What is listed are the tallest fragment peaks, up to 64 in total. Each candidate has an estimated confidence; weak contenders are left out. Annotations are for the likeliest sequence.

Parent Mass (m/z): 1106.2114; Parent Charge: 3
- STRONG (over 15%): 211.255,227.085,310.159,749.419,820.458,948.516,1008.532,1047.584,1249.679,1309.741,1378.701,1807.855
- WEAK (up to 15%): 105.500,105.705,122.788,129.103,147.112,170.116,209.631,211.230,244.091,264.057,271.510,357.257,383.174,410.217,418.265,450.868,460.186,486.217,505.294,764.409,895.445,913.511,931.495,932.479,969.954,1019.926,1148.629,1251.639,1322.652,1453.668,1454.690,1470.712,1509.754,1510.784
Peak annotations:
ion	m/z
y1	147.112
y4	418.265
y5	505.294
y7	749.419
y8	820.458
y9	948.516
y10	1047.584
y11	1148.629
y12	1249.679
y13	1378.701
y14	1509.754
y15^2	932.479
b7	764.409
b8	895.445
b9	1008.532
b12	1322.652
b14	1807.855
b15^2	969.954
y1-H2O	129.103
y9-NH3	931.495
internal NE	244.091
internal MK(+226.08)	486.217
Possible sequences:
  VNKGDHLMINEAMK(+226.08)METTVQAPFSGTIK: 90%
Mods: biotinylation on K14 | Elemental formula: C143H234N38O44S4 | Calculated mass: 3315.6124 Da | Cleavages seen: 16 of 27 | Protein: Pyruvate carboxylase (pyc, Q9KWU4) | Stretches of unproven order: V1-L7, N10-A12, P22-F23, G25-I27

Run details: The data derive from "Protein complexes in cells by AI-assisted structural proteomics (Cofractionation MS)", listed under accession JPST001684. Sample source (organism): Bacillus subtilis subsp. subtilis str. 168. Sample details: strain: 168. The proteins underwent trypsin digestion. MS used: Q Exactive.